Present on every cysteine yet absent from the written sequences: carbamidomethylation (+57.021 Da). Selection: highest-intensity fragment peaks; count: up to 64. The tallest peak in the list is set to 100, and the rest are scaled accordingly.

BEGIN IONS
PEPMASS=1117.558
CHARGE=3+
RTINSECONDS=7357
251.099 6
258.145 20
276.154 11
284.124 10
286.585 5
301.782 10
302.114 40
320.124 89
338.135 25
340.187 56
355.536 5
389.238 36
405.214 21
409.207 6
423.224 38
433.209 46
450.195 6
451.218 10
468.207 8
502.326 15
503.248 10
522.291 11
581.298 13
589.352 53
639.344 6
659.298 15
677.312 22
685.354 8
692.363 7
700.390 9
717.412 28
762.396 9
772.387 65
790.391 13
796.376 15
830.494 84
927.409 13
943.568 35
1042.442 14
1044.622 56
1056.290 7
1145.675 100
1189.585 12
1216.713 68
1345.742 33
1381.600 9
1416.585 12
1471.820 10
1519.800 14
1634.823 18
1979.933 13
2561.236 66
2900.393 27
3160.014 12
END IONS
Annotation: 276.154 = y2 +EK, 389.238 = y3 +L, 502.326 = y4 +L, 589.352 = y5 +S, 717.412 = y6 +Q, 830.494 = y7 +L, 943.568 = y8 +L, 1044.622 = y9 +T, 1145.675 = y10 +T, 1216.713 = y11 +A, 1345.742 = y12 +E, 1519.800 = y14 +SS, 1634.823 = y15 +D, 2561.236 = y24, 2900.393 = y27 +PEI, 251.099 = b2 +YS, 338.135 = b3 +S, 451.218 = b4 +I, 677.312 = b6 +PE, 790.391 = b7 +I, 258.145 = y2-H2O, 700.390 = y6-NH3, 320.124 = b3-H2O, 433.209 = b4-H2O, 659.298 = b6-H2O, 772.387 = b7-H2O, 423.224 = a4, 762.396 = a7, 284.124 = internal PAD, 340.187 = internal IPE, 468.207 = internal PSPAD
Suggested sequence: YSSIPEIPSPADLSQMDSSEATTLLQSLLEK
Probability correct: 99%
Competing matches: nothing close
Modified residues: none | Monoisotopic mass: 3349.6487 Da | Share of listed intensity explained: 80% | Bonds covered: 18 of 30 | Protein: BCAS2 protein (SMACR_03234, A0A8S8ZWN6) | Residues: 90-120 | Species: Sordaria macrospora | Precursor neutral mass: 3349.652 Da | Stretches of unproven order: Y1-S2, P5-E6, P8-M16, E30-K31

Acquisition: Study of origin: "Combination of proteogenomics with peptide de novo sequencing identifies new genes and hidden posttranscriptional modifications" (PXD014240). In terms of species, the sample is from Sordaria macrospora. The sample: strain: R19027 (wild type); genotype: wild type; genome: PRJNA391581; material: mycelium; time: 7 days; medium: BMM liquid medium; method: trypsin digestion, pH 8. Proteins were cut into peptides with trypsin.